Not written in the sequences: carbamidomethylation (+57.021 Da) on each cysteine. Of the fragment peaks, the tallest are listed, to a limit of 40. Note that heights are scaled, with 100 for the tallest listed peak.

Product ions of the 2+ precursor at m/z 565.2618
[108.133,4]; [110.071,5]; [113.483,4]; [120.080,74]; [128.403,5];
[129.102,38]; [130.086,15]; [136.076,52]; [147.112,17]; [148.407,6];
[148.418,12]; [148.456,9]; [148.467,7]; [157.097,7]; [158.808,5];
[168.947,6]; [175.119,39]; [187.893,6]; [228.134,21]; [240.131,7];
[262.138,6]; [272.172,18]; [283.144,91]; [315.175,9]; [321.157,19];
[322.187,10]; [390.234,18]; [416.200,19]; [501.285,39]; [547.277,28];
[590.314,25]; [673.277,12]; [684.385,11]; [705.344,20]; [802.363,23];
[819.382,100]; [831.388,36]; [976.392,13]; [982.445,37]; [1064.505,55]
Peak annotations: 147.112: y1 +K; 262.138: y2 +D; 390.234: y3 +K; 590.314: y5 +AE; 705.344: y6 +D; 819.382: y7 +N; 982.445: y8 +Y; 129.102: y1-H2O; 130.086: y1-NH3; 802.363: y7-NH3; 283.144: a2; 120.080: imm. F; 136.076: imm. Y
ID: FYNDAEKDK
P(correct): 99%
Mods: none
Calculated mass: 1128.5088 Da
Observed mass: 1128.509 Da

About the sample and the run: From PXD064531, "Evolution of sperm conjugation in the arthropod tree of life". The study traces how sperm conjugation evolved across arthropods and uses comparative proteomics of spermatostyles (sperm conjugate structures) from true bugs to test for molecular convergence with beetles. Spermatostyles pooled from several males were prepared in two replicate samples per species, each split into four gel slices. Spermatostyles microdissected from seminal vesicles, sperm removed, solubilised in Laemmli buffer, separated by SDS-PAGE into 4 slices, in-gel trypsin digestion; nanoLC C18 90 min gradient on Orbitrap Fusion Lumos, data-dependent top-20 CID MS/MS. Sample details: organism: Cuerna striata; material: spermatostyles (pooled from several males); extract: SDS-PAGE gel slice, in-gel tryptic digest; fraction: gel slice 3. The digestion used trypsin. The spectra were recorded on Orbitrap Fusion Lumos.